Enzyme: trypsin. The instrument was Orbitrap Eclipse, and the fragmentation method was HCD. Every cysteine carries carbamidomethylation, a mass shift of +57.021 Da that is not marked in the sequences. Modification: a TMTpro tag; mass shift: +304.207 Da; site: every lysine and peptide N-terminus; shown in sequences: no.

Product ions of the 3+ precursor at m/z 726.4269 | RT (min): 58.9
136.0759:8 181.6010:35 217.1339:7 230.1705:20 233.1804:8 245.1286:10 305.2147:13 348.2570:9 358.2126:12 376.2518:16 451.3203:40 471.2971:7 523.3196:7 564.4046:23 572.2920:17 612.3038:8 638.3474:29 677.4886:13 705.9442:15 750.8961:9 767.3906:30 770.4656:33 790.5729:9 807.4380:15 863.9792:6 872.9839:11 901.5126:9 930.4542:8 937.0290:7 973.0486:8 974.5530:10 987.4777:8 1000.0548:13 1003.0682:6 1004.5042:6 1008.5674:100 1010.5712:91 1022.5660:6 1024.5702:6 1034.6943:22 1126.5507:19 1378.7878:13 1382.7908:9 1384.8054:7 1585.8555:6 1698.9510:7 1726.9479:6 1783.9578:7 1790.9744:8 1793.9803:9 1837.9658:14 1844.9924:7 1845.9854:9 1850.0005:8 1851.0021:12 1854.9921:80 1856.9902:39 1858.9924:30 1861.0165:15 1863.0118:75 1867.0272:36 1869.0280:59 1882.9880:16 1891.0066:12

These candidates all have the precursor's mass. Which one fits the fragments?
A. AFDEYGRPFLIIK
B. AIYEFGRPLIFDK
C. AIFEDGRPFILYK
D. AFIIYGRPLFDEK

Final answer: A, AFDEYGRPFLIIK. b and y ions matched: 19 for A, 5 for B, 5 for C and 6 for D.

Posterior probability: 99%
Peak labels: 451.32 y1, 770.47 y10++, 767.39 b4, 638.35 b3, 564.40 y2, 1034.69 y6, 1126.55 b7-NH3, 572.29 b7++, 376.25 b1, 705.94 y9++, 807.44 b11++, 677.49 y3, 305.21 tag ion, 358.21 int. PFL, 348.26 a1, 790.57 y4, 901.51 y12++, 750.90 b10++, 136.08 imm. Y, 987.48 b6, 612.30 b8-NH3++, 930.45 b5, 523.32 b2, 1698.95 a12, 471.30 int. PFLI, 1726.95 b12, 863.98 b12++